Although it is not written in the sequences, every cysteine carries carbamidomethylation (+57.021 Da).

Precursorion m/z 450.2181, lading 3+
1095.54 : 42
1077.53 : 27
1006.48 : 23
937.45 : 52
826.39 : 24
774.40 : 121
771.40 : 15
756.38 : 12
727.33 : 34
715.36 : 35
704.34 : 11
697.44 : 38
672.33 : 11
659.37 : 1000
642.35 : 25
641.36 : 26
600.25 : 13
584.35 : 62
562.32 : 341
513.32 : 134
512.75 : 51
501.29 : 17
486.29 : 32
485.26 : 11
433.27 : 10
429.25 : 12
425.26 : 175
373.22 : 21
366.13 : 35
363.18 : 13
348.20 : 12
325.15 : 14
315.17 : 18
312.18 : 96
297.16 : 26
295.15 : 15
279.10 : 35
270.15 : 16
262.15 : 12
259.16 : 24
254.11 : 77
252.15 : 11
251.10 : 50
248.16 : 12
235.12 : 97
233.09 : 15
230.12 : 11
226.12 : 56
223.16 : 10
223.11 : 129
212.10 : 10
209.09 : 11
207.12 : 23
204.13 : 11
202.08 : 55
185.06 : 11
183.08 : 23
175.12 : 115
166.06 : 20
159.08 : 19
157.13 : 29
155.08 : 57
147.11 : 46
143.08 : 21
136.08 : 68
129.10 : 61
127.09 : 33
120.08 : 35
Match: (pyro)-QAAASYDPHIHR
Est. probability: 0.99
Molecular formula: C59H85N19O18
Monoisotopic mass: 1347.6320 Da
Precursor mass error: +0.4 ppm
Intensity explained: 74%
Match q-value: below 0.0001
Protein match: Amino acid transporter transmembrane domain-containing protein (g.17538, A0A1B6GB63)
Measured neutral mass: 1347.632 Da
Order not fixed by the main ion series: Q1-A2, S5-Y6
Fragment annotation: [(136.08, "immonium Y"), (143.08, "int AA"), (155.08, "a2"), (159.08, "int AS"), (175.12, "y1"), (183.08, "b2"), (207.12, "int PH-28"), (212.10, "int AAS-18"), (223.11, "int SY-28"), (226.12, "a3"), (230.12, "int AAS"), (233.09, "int SY-18"), (235.12, "int PH"), (251.10, "int SY"), (254.11, "b3"), (279.10, "int YD"), (295.15, "y2-17"), (297.16, "a4"), (312.18, "y2"), (325.15, "b4"), (348.20, "int PHI"), (366.13, "int SYD"), (425.26, "y3"), (485.26, "int PHIH"), (512.75, "y8^2+"), (562.32, "y4"), (642.35, "y5-17"), (659.37, "y5"), (774.40, "y6"), (1006.48, "y8-18"), (1077.53, "y9-18"), (1095.54, "y9")]

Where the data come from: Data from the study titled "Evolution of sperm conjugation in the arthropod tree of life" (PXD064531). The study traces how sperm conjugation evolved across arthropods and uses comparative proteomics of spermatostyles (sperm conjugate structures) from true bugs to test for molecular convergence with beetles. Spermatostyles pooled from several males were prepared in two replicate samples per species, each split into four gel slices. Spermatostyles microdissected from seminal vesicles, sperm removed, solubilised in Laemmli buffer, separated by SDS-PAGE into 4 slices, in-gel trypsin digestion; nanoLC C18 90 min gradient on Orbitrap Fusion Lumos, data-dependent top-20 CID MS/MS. Sample conditions: organism: Cuerna striata; material: spermatostyles (pooled from several males); extract: SDS-PAGE gel slice, in-gel tryptic digest; fraction: gel slice 2. Digestion of the proteins employed trypsin. Instrument | Orbitrap Fusion Lumos.